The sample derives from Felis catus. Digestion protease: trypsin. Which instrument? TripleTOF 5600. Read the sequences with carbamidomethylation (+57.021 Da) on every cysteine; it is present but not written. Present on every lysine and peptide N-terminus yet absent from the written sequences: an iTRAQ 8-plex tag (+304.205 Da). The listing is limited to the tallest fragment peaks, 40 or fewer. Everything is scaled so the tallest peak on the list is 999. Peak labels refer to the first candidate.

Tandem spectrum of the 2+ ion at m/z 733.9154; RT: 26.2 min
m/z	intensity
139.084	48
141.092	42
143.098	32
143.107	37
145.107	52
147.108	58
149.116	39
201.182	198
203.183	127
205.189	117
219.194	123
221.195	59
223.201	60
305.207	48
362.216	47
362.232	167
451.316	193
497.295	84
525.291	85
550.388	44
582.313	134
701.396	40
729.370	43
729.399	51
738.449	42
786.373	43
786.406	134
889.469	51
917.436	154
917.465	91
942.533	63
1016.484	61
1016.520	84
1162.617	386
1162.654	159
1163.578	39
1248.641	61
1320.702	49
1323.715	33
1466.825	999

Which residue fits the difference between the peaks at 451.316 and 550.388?
The gap amounts to 99.072; the matching residue is valine (V) at residue mass 99.068.

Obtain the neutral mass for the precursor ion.
Mass (neutral) 1465.816 Da, computed as (m/z − 1.00728) × 2.

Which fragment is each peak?
362.232,b1
451.316,y1
497.295,a2
525.291,b2
550.388,y2
582.313,b3
729.399,b4
738.449,y4
786.406,b5
917.436,b6
942.533,y6
1016.520,b7
1466.825,parent

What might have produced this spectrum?
- GYGFGMVK | 99%

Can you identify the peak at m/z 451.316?
The signal at m/z 451.316 is annotated y1: the last residue (K), charge 1+.

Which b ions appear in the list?
b1, b2, b3, b4, b5, b6 and b7.

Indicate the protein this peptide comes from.
Non-selective voltage-gated ion channel VDAC3 (VDAC3, A0ABI7ZET3), residues 21 to 28.

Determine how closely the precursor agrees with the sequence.
The m/z should be 733.9179 in theory, so the error is -3.4 ppm.